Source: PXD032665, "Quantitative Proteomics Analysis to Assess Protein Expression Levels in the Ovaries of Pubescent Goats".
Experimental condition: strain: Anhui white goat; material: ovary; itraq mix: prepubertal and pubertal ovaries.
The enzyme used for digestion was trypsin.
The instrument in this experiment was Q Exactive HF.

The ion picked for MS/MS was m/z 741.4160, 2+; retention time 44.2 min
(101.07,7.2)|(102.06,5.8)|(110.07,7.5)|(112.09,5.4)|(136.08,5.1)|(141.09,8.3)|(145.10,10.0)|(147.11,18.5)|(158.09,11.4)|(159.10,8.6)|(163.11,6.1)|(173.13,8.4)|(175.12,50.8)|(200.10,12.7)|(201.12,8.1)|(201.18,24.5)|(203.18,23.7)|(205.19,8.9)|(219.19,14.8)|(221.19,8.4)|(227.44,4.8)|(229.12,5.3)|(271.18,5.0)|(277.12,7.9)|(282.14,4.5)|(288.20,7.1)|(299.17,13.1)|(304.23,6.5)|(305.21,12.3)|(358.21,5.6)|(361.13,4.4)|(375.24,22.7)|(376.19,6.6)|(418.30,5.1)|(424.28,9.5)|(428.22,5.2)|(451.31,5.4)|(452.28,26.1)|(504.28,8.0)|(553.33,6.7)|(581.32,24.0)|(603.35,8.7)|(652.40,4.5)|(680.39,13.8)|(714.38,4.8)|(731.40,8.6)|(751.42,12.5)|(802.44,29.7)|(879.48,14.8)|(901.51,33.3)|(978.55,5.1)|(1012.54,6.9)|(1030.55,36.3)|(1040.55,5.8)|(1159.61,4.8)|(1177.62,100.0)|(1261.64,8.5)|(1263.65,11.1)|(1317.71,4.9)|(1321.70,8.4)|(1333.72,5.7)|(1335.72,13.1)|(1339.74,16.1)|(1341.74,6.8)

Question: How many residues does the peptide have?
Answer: Its length is 10 residues.

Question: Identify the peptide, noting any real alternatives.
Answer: [iTRAQ8plex]-FEVAQVESLR, probability 0.99

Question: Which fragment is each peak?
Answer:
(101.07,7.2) Imm-Q|(102.06,5.8) Imm-E|(110.07,7.5) none|(112.09,5.4) Imm-R-NH3|(136.08,5.1) none|(141.09,8.3) none|(145.10,10.0) none|(147.11,18.5) none|(158.09,11.4) y1-NH3|(159.10,8.6) none|(163.11,6.1) none|(173.13,8.4) internal SL-CO|(175.12,50.8) y1|(200.10,12.7) internal AQ|(201.12,8.1) internal SL|(201.18,24.5) none|(203.18,23.7) none|(205.19,8.9) none|(219.19,14.8) none|(221.19,8.4) none|(227.44,4.8) none|(229.12,5.3) internal EV|(271.18,5.0) y2-NH3|(277.12,7.9) none|(282.14,4.5) none|(288.20,7.1) y2|(299.17,13.1) internal VAQ|(304.23,6.5) none|(305.21,12.3) none|(358.21,5.6) y3-NH3|(361.13,4.4) none|(375.24,22.7) y3|(376.19,6.6) none|(418.30,5.1) none|(424.28,9.5) a1|(428.22,5.2) internal EVAQ|(451.31,5.4) none|(452.28,26.1) b1|(504.28,8.0) y4|(553.33,6.7) a2|(581.32,24.0) b2|(603.35,8.7) y5|(652.40,4.5) a3|(680.39,13.8) b3|(714.38,4.8) y6-NH3|(731.40,8.6) y6|(751.42,12.5) b4|(802.44,29.7) y7|(879.48,14.8) b5|(901.51,33.3) y8|(978.55,5.1) b6|(1012.54,6.9) y9-H2O|(1030.55,36.3) y9|(1040.55,5.8) none|(1159.61,4.8) none|(1177.62,100.0) none|(1261.64,8.5) none|(1263.65,11.1) none|(1317.71,4.9) none|(1321.70,8.4) none|(1333.72,5.7) none|(1335.72,13.1) none|(1339.74,16.1) none|(1341.74,6.8) none